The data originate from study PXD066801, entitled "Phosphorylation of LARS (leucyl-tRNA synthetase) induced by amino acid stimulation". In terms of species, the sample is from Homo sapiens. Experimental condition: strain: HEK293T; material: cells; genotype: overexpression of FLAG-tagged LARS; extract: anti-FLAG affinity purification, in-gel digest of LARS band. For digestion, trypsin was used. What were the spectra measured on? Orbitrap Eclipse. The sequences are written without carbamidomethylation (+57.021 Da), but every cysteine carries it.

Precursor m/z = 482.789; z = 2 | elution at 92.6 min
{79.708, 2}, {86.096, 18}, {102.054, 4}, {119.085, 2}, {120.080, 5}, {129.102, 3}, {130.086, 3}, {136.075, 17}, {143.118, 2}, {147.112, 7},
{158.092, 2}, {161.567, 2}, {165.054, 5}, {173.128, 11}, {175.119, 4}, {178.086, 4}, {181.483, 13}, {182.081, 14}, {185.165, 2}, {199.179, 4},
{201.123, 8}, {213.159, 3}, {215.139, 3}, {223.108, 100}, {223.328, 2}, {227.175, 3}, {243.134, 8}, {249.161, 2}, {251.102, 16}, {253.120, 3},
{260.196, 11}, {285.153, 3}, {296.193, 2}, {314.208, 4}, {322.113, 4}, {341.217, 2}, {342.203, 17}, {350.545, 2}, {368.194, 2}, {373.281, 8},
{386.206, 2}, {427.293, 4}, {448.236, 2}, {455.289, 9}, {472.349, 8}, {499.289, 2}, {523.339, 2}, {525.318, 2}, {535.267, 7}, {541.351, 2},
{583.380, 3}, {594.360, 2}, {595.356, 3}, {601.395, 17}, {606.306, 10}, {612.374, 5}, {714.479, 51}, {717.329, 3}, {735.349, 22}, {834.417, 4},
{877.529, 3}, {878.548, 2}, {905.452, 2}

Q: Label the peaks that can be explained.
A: 147.11 = y1 +K; 260.20 = y2 +L; 373.28 = y3 +L; 472.35 = y4 +V; 601.40 = y5 +E; 714.48 = y6 +L; 877.53 = y7 +Y; 251.10 = b2 +SY; 129.10 = y1-H2O; 130.09 = y1-NH3; 583.38 = y5-H2O; 223.11 = a2; 185.17 = int VL-CO; 199.18 = int LL-CO; 213.16 = int VL; 215.14 = int LE-CO; 227.18 = int LL; 243.13 = int LE; 342.20 = int LEV; 455.29 = int LEVL; 86.10 = Imm-L/I; 102.05 = Imm-E; 136.08 = Imm-Y

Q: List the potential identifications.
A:
* SYLEVLLK, probability 99%

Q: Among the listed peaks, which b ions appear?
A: b2.

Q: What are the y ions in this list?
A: y1, y2, y3, y4, y5, y6 and y7.

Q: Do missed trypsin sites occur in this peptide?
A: There are none.

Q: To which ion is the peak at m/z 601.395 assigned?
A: Ion: y5. m/z: 601.395. Corresponds to the last 5 residues (EVLLK), charge 1+.